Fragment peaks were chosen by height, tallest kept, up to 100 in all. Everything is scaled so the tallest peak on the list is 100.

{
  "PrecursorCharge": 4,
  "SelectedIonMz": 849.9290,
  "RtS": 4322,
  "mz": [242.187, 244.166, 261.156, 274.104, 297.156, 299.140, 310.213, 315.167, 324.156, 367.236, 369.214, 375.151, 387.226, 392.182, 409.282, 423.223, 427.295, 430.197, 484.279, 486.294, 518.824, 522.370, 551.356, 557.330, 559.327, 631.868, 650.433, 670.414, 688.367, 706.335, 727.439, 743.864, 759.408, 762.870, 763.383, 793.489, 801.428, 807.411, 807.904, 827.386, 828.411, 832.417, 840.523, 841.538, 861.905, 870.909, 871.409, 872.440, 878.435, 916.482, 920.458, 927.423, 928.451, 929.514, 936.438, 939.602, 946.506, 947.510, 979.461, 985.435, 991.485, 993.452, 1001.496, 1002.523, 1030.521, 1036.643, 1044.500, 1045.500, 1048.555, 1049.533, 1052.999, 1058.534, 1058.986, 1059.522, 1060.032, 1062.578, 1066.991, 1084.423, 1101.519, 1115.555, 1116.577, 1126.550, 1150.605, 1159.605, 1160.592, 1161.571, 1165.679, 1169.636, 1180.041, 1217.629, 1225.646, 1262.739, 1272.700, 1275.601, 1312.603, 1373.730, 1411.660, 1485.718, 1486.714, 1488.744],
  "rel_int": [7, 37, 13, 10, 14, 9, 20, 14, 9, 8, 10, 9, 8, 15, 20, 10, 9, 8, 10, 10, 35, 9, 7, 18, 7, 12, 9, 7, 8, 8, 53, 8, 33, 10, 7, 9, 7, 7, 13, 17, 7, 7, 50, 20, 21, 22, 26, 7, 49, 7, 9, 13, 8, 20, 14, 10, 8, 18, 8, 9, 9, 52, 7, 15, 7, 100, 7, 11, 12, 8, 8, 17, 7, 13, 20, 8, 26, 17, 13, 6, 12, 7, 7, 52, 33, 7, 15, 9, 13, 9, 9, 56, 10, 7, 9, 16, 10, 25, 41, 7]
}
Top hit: TGDTMSDEKHPIVLESM(+15.99)NFPDPVIGIAVE(+14.02)PK (confidence 50%); alternatively TGDTMSDEKHPIVLESMNFP(+15.99)DPVIGIAVE(+14.02)PK (confidence 40%)
The doubt is over which residue is modified.
Source protein: Elongation factor G (fusA, A0A223V1T4)
Position in protein: 397-427
Peak assignments for the first candidate: 244.166 [y2], 274.104 [b3], 310.213 [PIV internal], 367.236 [PVIG internal], 369.214 [y3-H2O], 375.151 [b4], 387.226 [y3], 486.294 [y4], 518.824 [y10^2], 551.356 [PVIGIA internal], 557.330 [y5], 670.414 [y6], 706.335 [b13^2], 727.439 [y7], 762.870 [b14^2], 827.386 [b15^2], 840.523 [y8], 861.905 [b16-H2O^2], 870.909 [b16^2], 871.409 [b16^2 M+1], 872.440 [y16^2], 928.451 [y17-NH3^2], 939.602 [y9], 1036.643 [y10], 1084.423 [b10-H2O], 1312.603 [b12], 1411.660 [b13]

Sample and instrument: organism=Maribacter sp. MAR_2009_72. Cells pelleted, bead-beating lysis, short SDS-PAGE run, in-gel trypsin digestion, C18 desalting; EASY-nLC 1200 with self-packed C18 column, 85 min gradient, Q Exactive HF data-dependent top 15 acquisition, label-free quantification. Conditions of this sample: strain: MAR_2009_72 (DSM 29384); material: cells; medium: HaHa_100V with 0.3 g/L casamino acids; treatment: galactose; dose: 2 g/L; time: harvest at OD600 0.25. Digestion enzyme: trypsin. Setup: Q Exactive HF, HCD.